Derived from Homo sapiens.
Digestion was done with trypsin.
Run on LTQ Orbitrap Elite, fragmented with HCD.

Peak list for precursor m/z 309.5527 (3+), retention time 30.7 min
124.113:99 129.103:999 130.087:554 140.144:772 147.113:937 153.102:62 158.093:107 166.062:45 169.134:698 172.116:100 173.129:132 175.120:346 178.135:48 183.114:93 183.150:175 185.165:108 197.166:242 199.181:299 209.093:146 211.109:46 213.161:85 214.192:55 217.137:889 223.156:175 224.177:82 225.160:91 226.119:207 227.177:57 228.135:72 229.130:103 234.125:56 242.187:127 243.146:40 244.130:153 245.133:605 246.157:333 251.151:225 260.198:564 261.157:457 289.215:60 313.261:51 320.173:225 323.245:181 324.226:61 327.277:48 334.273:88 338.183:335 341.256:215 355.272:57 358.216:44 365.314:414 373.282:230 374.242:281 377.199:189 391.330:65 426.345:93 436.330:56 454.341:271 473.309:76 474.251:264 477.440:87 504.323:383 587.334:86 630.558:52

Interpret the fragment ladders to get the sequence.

Neutral mass 925.636 Da (precursor m/z 309.5527, 3+).

y series, read from the C-terminus, beginning at water plus a proton (19.018):
y1 147.113: +128.095 = K
y2 261.157: +114.044 = N
y3 374.242: +113.085 = L/I
y4 473.309: +99.067 = V
From the end of the y ladder to the whole peptide (MH+): 453.33 = a stretch that the mass alone does not identify

Start at 1.007 (a proton) and follow the b series from the N-terminus:
b2 242.187: +241.180 = a gap (could be K + L/I, in either order)
b3 341.256: +99.069 = V
b4 454.341: +113.085 = L/I

The steps fix <gap 241.180>VLVLNK, where a mass stands for residues that they leave open. Mass does not tell L from I, so L stands for either.

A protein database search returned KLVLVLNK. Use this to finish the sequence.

KL accounts for the 241.180 gap (calc. 241.179).
Calculated mass 925.632 Da; observed 925.636 Da.

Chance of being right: 0.99
Ions assigned: 129.103 = y1-H2O | 147.113 = y1 | 130.087 = y1-NH3 | 261.157 = y2 | 374.242 = y3 | 454.341 = b4 | 341.256 = b3 | 323.245 = b3-H2O | 244.130 = y2-NH3 | 242.187 = b2 | 426.345 = a4 | 225.160 = b2-NH3 | 224.177 = b2-H2O | 473.309 = y4 | 324.226 = b3-NH3 | 436.330 = b4-H2O | 214.192 = a2 | 313.261 = a3 | 243.146 = y2-H2O
Probably co-isolated: SLHLPMAR, charge 3, m/z 308.84; its peaks: 175.120 = y1 | 246.157 = y2 | 338.183 = b3 | 377.199 = y3 | 474.251 = y4 | 587.334 = y5